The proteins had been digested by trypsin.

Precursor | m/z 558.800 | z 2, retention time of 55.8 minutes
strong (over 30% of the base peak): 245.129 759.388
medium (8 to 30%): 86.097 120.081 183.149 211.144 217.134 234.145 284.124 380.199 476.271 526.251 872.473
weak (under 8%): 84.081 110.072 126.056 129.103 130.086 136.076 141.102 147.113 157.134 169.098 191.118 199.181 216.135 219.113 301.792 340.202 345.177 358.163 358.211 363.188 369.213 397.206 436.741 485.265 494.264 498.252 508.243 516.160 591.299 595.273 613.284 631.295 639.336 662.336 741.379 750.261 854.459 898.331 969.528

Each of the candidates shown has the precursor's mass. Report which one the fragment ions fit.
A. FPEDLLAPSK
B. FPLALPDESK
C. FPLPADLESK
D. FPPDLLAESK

C, FPLPADLESK. Compare the matched b and y ions: 7 for A, 11 for B, 14 for C and 8 for D.

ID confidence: 99%
Fragment annotation: 147.113 (y1), 234.145 (y2), 363.188 (y3), 476.271 (y4), 591.299 (y5), 662.336 (y6), 759.388 (y7), 380.199 (y7^2), 872.473 (y8), 436.741 (y8^2), 969.528 (y9), 485.265 (y9^2), 245.129 (b2), 358.211 (b3), 129.103 (y1-H2O), 130.086 (y1-NH3), 216.135 (y2-H2O), 345.177 (y3-H2O), 741.379 (y7-H2O), 854.459 (y8-H2O), 340.202 (b3-H2O), 217.134 (a2), 141.102 (PA-CO internal), 169.098 (PA internal), 183.149 (PL-CO internal), 211.144 (PL internal), 284.124 (PAD internal), 358.163 (DLE internal), 397.206 (LPAD internal), 494.264 (PLPAD internal), 526.251 (PADLE internal), 613.284 (PADLES internal), 84.081 (immonium K-NH3), 86.097 (immonium L/I), 120.081 (immonium F)